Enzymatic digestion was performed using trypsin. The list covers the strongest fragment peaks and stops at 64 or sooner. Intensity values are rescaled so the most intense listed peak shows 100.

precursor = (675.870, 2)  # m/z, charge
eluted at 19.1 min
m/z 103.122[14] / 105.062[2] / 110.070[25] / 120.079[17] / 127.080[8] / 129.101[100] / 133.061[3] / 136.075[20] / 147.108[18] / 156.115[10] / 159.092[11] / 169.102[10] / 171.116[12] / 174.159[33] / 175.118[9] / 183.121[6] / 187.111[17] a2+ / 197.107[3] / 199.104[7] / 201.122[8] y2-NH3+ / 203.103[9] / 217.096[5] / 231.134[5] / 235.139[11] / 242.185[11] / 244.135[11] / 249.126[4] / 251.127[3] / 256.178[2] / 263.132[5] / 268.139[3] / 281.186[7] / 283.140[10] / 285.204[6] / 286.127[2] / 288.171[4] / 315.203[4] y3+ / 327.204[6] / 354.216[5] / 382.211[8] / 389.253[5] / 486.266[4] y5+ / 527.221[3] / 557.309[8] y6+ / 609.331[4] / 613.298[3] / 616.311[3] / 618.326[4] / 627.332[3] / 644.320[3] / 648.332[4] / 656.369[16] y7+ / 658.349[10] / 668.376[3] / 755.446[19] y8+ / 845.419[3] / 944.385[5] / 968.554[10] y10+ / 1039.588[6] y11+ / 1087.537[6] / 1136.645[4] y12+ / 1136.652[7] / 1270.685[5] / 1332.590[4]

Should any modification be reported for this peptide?
The answer is no.

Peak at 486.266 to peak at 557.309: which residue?
Subtraction gives 71.043, which matches the residue mass of alanine (A) (71.037).

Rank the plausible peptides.
- DVPANVVVAGNPAK	very strong, 99%

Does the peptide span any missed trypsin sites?
None were missed.